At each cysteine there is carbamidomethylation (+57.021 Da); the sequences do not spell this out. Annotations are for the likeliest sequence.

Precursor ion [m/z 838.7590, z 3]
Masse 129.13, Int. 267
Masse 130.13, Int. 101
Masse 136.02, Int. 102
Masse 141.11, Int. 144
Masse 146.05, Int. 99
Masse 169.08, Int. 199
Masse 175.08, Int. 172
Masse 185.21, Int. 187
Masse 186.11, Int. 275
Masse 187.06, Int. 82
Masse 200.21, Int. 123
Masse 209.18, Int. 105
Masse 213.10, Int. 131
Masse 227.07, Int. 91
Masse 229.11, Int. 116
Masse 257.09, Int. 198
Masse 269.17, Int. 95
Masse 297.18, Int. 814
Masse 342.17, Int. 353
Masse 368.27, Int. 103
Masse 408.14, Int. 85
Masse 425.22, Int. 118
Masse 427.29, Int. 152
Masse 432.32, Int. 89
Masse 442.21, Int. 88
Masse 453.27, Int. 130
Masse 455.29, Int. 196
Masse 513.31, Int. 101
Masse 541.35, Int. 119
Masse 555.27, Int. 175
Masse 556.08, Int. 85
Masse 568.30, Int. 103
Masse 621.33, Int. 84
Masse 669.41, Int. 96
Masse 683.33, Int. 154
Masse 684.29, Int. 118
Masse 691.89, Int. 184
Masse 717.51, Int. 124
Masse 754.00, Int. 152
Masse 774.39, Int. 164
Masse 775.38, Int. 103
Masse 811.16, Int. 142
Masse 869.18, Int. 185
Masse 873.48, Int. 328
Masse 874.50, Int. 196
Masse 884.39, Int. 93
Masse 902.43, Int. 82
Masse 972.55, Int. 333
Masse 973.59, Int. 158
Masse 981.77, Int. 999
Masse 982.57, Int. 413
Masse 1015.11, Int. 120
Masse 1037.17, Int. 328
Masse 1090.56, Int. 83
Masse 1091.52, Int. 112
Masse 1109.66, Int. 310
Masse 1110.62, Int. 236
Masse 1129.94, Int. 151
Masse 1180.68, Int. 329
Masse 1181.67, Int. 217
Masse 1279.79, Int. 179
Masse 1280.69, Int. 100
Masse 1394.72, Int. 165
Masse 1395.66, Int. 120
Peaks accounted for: y1 = 175.08 | y6 = 774.39 | y7 = 873.48 | y8 = 972.55 | y9 = 1109.66 | y10 = 1180.68 | y11 = 1279.79 | y11^3 = 427.29 | y12 = 1394.72 | y14^2 = 811.16 | y14^3 = 541.35 | y17^2 = 981.77 | y20^2 = 1129.94 | b2 = 129.13 | b3 = 257.09 | b5 = 425.22 | a3 = 229.11 | Imm-Y = 136.02 | y6 isotope = 775.38 | y7 isotope = 874.50 | y8 isotope = 973.59 | y9 isotope = 1110.62 | y10 isotope = 1181.67 | y11 isotope = 1280.69 | y12 isotope = 1395.66
Ranking:
* AGQPAQPEDLIDVAHVVTAYYTR - secure
Modifications: none
Explained intensity: 47%
Protein match: Phosphoglucomutase, alpha-D-glucose phosphate-specific (pgm, A0QUA6)
Position in protein: 7-29
Measured neutral mass: 2513.255 Da
Residues whose order the peaks leave open: A1-G2, P4-A5, P7-D9, T18-T22

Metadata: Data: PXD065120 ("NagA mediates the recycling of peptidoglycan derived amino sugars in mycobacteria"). Biological source: Mycolicibacterium smegmatis. Conditions of this sample: material: whole cells; medium: Middlebrook 7H9; time: mid-exponential phase (OD600 0.8); genotype: wild type. Protease for the digest: trypsin. The instrument was Orbitrap Fusion. Fragment m/z values are accurate only to about 0.5.